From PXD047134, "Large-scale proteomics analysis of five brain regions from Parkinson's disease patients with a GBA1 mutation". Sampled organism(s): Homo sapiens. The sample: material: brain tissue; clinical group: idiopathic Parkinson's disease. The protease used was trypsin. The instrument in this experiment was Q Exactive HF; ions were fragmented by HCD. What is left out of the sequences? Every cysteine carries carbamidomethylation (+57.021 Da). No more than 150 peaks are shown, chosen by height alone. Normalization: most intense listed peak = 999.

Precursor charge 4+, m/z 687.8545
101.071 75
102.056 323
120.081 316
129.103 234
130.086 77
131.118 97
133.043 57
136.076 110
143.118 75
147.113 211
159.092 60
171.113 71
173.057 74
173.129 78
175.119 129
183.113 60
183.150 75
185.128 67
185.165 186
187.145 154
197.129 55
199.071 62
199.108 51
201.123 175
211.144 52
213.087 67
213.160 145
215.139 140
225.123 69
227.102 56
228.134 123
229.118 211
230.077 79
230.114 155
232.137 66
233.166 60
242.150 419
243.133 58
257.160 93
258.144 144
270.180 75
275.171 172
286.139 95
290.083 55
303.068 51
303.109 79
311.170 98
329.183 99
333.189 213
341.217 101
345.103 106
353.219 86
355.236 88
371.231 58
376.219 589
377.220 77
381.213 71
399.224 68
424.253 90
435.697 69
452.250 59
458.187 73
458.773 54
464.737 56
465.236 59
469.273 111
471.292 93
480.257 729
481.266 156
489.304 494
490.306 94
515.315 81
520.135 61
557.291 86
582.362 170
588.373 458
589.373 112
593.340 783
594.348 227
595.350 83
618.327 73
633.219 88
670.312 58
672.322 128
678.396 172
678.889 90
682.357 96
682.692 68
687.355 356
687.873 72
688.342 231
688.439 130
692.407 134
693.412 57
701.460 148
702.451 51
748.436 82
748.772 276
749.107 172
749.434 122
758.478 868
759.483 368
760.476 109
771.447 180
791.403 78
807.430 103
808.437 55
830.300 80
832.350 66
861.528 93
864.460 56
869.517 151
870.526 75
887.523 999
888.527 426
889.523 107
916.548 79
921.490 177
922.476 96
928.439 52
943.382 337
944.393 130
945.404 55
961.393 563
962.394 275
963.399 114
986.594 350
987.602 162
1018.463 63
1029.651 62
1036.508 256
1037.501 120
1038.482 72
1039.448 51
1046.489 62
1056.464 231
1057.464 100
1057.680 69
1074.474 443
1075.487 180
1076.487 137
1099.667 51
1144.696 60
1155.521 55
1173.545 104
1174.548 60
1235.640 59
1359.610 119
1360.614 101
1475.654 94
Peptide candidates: {"LQLNIVEMKDENATLDGGDVLFTGR": "99%"}
Calculated mass: 2747.3800 Da; Precursor error: +3.2 ppm; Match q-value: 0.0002; Organism: Homo sapiens; Order not fixed by the main ion series: L1-Q2, V6-L15
Assignments:
imm. Q	101.07
imm. E	102.06
imm. F	120.08
y1	175.12
b2-NH3	225.12
int(DGG)	230.08
y2	232.14
b2	242.15
int(LDG)	286.14
y3	333.19
int(LNI)	341.22
int(DGGD)	345.10
b3	355.24
b4-NH3	452.25
b4	469.27
y4	480.26
b5	582.36
y5	593.34
y5 iso1	594.35
y5 iso2	595.35
y6	692.41
y6 iso1	693.41
b14-H2O++	791.40
y7	807.43
y7 iso1	808.44
y8	864.46
y9	921.49
y10	1036.51
Further peaks fit a co-eluting peptide: LGGTIDDCELVEGLVLTQK, charge 3, m/z 687.36; its peaks: y1 147.11, b2 171.11, b3 228.13, y2 275.17, b4 329.18, y3 376.22, y4 489.30, b6 557.29, y5 588.37, b7 672.32, y6 701.46, y7 758.48, b8 832.35, y8 887.52, b9 961.39, y9 986.59, b10 1074.47, y10 1099.67, b11 1173.55, b13 1359.61